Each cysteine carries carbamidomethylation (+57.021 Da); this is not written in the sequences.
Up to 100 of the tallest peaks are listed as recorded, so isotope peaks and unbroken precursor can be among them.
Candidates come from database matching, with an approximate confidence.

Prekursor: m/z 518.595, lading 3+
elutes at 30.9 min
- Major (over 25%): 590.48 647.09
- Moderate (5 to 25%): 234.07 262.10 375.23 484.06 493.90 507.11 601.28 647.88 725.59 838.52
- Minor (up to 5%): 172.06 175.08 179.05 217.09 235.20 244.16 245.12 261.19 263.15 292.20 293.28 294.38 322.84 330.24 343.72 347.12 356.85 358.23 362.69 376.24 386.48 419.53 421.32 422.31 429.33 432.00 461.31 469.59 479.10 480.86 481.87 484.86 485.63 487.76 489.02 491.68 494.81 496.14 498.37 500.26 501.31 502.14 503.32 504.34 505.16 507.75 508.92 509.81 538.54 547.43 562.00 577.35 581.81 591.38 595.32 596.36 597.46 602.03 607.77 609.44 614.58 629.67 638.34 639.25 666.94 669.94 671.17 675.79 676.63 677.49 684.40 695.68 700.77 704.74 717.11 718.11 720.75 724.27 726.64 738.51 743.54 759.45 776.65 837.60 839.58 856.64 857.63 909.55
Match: NFLGDRLNYAQDK (99%)
Formula: C68H104N20O22
Explained intensity: 58%
Labelled peaks:
234.07	a2+
262.10	y2+ or b2+
375.23	b3+
376.24	b3+ isotope
480.86	y12+++
504.34	y8++
562.00	y9++
590.48	y10++
647.09	y11++ or b11++

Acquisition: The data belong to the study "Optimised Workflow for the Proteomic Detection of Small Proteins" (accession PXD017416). The origin of the sample is Bacillus subtilis subsp. subtilis str. 168. Conditions of this sample: strain: 168 trp+; material: cells (intracellular proteins); extract: Lys-C digest; method: LTQ Orbitrap Elite, CID. Precursor fragmentation: CID. Fragment m/z values are accurate only to about 0.5.